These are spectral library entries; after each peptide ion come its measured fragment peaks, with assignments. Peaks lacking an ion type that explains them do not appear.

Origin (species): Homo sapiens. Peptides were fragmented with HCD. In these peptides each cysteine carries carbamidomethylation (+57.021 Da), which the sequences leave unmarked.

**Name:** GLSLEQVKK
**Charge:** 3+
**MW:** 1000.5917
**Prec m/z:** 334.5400
ProductMz	Relative intensity	annotation
631.382	0.493	y5
613.369	0.132	y5-H2O
502.337	0.123	y4
484.328	0.029	y4-H2O
458.228	0.024	int. SLEQ
416.253	0.173	y7²⁺
374.281	0.102	y3
372.739	0.103	y6²⁺
371.232	0.025	b4
357.179	0.051	int. EQV
316.196	0.027	y5²⁺
307.189	0.066	y5-H2O²⁺
275.209	0.157	y2
258.146	0.131	b3
257.199	0.071	y2-H2O
240.135	0.111	b3-H2O
171.114	0.128	b2
147.114	0.276	y1
143.119	1.000	a2
130.087	0.203	y1-NH3
129.103	0.706	y1-H2O
Estimated confidence: 99%

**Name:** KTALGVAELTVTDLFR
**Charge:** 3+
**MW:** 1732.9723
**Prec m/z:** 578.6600
ProductMz	Relative intensity	annotation
1146.615	0.021	y10-H2O
984.575	0.119	b10
966.556	0.157	b10-H2O
964.545	0.122	y8
946.529	0.028	y8-H2O
883.520	0.184	b9
866.499	0.019	b9-NH3
851.463	0.586	y7
833.458	0.022	y7-H2O
770.440	0.538	b8
750.414	0.467	y6
742.447	0.049	a8
651.347	1.000	y5
641.404	0.148	b7
570.363	0.172	b6
550.297	0.216	y4
492.788	0.021	b10²⁺
483.785	0.016	b10-H2O²⁺
471.293	0.057	b5
442.266	0.026	b9²⁺
435.272	0.276	y3
414.272	0.050	b4
385.723	0.061	b8²⁺
326.176	0.029	y5²⁺
322.187	0.069	y2
321.202	0.030	b7²⁺
305.159	0.021	y2-NH3
301.187	0.018	b3
230.149	0.012	b2
217.082	0.014	int. TD
215.139	0.031	int. LT
201.123	0.070	int. TV
201.087	0.079	int. AE
197.128	0.026	int. LT-H2O
175.119	0.102	y1
173.129	0.119	int. TV-CO
173.092	0.022	int. TA
120.082	0.075	immonium F
Estimated confidence: 90%